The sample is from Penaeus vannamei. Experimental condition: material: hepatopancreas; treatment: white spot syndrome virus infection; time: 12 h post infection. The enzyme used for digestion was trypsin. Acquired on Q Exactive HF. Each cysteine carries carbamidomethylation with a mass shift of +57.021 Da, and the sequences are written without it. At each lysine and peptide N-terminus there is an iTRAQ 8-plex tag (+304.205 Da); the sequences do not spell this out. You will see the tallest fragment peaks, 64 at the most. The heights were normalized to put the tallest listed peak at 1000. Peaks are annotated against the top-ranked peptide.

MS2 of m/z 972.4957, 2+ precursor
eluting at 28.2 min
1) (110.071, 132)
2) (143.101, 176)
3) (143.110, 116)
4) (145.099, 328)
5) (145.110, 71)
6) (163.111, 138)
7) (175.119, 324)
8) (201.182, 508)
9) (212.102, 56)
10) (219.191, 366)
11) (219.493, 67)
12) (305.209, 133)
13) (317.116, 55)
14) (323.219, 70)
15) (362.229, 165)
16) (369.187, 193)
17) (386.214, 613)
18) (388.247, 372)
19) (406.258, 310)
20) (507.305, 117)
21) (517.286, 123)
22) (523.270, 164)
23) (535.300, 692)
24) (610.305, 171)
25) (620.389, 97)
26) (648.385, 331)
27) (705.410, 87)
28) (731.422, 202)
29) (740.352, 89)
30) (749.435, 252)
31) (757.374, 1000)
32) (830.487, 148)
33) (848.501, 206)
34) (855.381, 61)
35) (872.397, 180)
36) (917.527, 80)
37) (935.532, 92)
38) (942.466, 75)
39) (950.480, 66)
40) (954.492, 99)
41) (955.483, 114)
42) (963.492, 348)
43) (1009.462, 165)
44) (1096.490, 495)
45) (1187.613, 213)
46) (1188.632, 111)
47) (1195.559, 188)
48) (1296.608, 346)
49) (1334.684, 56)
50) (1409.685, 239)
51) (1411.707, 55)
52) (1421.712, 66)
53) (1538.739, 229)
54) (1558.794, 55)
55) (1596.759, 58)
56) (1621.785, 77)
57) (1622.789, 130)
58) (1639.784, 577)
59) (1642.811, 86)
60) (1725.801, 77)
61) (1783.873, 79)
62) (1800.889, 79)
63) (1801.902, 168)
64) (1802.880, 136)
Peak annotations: {"175.119": "y(1) +R", "386.214": "y(3) +PN", "523.270": "y(4) +H", "610.305": "y(5) +S", "757.374": "y(6) +F", "872.397": "y(7) +D", "1009.462": "y(8) +H", "1096.490": "y(9) +S", "1195.559": "y(10) +V", "1296.608": "y(11) +T", "1409.685": "y(12) +L", "1538.739": "y(13) +E", "406.258": "b(1) +T", "535.300": "b(2) +E", "648.385": "b(3) +L", "749.435": "b(4) +T", "848.501": "b(5) +V", "935.532": "b(6) +S", "1187.613": "b(8) +HD", "1334.684": "b(9) +F", "1421.712": "b(10) +S", "1558.794": "b(11) +H", "369.187": "y(3)-NH3", "740.352": "y(6)-NH3", "855.381": "y(7)-NH3", "517.286": "b(2)-H2O", "731.422": "b(4)-H2O", "830.487": "b(5)-H2O", "917.527": "b(6)-H2O", "507.305": "a(2)", "620.389": "a(3)", "963.492": "parent-H2O++", "212.102": "internal PN", "110.071": "immonium H", "305.209": "intact tag"}
Candidate sequences:
1. TELTVSHDFSHPNR: 99%
Elemental formula: C77[13C]7H130N25[15N]O27 | Calculated monoisotopic mass: 1942.9804 Da | Explained intensity: 64% | Bond coverage: 12 of 13 | Neutral mass: 1942.977 Da | Stretches of unproven order: P12-N13